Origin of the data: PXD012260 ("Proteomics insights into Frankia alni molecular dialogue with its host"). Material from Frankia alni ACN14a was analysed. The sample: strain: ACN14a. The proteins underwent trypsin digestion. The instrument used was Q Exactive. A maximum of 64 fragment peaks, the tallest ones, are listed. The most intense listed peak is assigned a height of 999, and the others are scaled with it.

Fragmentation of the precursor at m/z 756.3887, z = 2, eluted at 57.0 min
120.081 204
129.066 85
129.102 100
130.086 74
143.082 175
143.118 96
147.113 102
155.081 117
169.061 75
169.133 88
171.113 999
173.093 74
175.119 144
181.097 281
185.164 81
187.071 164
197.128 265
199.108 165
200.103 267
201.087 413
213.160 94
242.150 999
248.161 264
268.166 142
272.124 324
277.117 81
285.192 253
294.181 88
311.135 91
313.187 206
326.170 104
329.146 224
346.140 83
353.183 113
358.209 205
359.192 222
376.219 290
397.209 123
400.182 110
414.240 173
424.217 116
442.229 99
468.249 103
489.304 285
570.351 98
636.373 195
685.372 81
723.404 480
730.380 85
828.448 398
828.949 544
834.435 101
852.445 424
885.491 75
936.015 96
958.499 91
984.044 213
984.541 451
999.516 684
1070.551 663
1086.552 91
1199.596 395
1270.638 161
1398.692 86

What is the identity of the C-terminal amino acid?
K, lysine.

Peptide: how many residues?
14 residues long.

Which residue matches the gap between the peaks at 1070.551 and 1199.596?
The difference is 129.045, which corresponds to glutamate (E), residue mass 129.043.

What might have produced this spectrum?
LGAAEAFESFLQTK
Confidence: very strong, 99%
Other contenders: n/a

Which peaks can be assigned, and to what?
120.081  imm. F
129.066  internal-GA
129.102  y1-H2O
130.086  y1-NH3
143.082  internal-AA
143.118  a2
147.113  y1
171.113  b2
173.093  internal-AE-CO
200.103  internal-GAA
201.087  internal-AE
242.150  b3
248.161  y2
272.124  internal-AAE
277.117  internal-FE
285.192  a4
313.187  b4
329.146  internal-GAAE
358.209  y3-H2O
359.192  y3-NH3
376.219  y3
424.217  b5-H2O
442.229  b5
489.304  y4
636.373  y5
723.404  y6
834.435  y7-H2O
852.445  y7
999.516  y8
1070.551  y9
1199.596  y10
1270.638  y11
1398.692  y13

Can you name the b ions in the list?
b2, b3, b4 and b5.

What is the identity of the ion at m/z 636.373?
Ion: y5. m/z: 636.373. Corresponds to the last 5 residues (FLQTK), charge 1+.

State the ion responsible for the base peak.
The peak at m/z 242.150 belongs to b3, i.e. the first 3 residues (LGA), charge 1+.

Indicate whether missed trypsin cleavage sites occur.
Zero missed sites.